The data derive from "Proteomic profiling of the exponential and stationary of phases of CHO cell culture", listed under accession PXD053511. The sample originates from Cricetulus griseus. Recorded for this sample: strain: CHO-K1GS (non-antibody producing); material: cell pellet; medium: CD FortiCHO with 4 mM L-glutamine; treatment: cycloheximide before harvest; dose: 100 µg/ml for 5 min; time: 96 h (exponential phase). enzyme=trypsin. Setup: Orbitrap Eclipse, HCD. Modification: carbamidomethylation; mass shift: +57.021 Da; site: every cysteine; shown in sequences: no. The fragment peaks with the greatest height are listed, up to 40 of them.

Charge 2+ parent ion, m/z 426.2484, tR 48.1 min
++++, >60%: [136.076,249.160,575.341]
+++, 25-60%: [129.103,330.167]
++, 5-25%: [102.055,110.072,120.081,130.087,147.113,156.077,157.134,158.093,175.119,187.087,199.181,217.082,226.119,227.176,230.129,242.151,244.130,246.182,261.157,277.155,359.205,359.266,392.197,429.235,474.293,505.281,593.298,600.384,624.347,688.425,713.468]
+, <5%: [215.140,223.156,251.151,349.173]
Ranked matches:
  YITDIVK | very strong
Precursor neutral mass: 850.482 Da
Residues the ladder does not order: none
Ions assigned: Y immonium = 136.076, y5+ = 575.341, a2+ = 249.160, int(ITD) = 330.167, y1-H2O+ = 129.103, y6+ = 688.425, y1+ = 147.113, y2+ = 246.182, y3+ = 359.266, y1-NH3+ = 130.087, b2+ = 277.155, int(TDIV) = 429.235, y4+ = 474.293, int(TD) = 217.082, int(IT) = 215.140